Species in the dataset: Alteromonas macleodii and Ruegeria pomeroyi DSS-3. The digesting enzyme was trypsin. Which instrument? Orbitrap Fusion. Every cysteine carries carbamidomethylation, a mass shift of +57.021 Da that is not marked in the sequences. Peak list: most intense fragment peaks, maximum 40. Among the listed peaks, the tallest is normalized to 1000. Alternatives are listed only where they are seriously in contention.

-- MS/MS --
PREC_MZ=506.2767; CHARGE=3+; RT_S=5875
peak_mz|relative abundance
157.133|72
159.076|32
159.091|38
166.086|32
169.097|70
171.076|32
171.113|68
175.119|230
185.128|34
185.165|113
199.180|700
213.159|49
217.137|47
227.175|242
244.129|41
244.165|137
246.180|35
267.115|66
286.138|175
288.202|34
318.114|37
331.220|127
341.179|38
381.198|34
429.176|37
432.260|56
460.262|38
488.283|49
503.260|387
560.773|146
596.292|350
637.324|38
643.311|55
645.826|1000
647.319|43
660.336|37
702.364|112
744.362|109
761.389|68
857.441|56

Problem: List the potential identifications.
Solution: LIVADMLTAEERR
Conf.: 99%

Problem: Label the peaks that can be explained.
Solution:
645.826: y11²⁺
199.180: a2
503.260: y8²⁺
596.292: y10²⁺
227.175: b2
175.119: y1
286.138: internal VAD
560.773: y9²⁺
331.220: y2
185.165: internal IV-CO
702.364: y12²⁺
744.362: y6-NH3
761.389: y6
171.113: internal VA
857.441: y7-NH3
643.311: y5-NH3
213.159: internal IV
460.262: y3
660.336: y5
318.114: internal ADM
381.198: y6²⁺

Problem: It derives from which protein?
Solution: Metallopeptidase, family M24 (SPO2857, Q5LPJ1, Ruegeria pomeroyi), residues 552 to 564.

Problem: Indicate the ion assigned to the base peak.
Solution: At m/z 645.826: y11²⁺, corresponding to the last 11 residues (VADMLTAEERR), charge 2+.